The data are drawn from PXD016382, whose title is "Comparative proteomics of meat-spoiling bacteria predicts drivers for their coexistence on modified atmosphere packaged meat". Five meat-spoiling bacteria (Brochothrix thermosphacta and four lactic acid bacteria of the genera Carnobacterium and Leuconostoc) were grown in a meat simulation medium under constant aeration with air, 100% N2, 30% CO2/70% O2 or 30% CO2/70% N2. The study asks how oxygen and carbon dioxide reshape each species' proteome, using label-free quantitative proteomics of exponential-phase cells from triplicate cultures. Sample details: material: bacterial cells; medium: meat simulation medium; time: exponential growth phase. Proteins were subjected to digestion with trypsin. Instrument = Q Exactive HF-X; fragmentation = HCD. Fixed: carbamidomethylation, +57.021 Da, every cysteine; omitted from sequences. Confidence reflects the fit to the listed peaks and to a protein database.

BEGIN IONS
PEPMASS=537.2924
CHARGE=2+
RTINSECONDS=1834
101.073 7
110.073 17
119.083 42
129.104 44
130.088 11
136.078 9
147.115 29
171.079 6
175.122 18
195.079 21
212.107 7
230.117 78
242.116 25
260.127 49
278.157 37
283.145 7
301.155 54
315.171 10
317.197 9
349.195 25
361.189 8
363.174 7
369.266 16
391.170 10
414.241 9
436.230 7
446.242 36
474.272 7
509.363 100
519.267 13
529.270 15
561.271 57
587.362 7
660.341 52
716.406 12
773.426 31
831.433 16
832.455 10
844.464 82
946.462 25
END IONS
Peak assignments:
mz,ion
101.073,Q immonium
175.122,y1
212.107,b2-H2O
230.117,b2
283.145,b3-H2O
301.155,b3
317.197,y3
414.241,b4
446.242,y4
561.271,y5
660.341,y6
773.426,y7
844.464,y8
Candidate: TQALVN[Deamidated]EAAR (almost certain)
PTMs: deamidation on N6
Theoretical neutral mass: 1072.5513 Da
Error: +17.6 ppm
Bond coverage: 7 of 9
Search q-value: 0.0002
From protein: peptidylprolyl isomerase (BTBSAS_90081, A0A1D2KYS8)
Species: Brochothrix thermosphacta
Order taken from the database: T1-Q2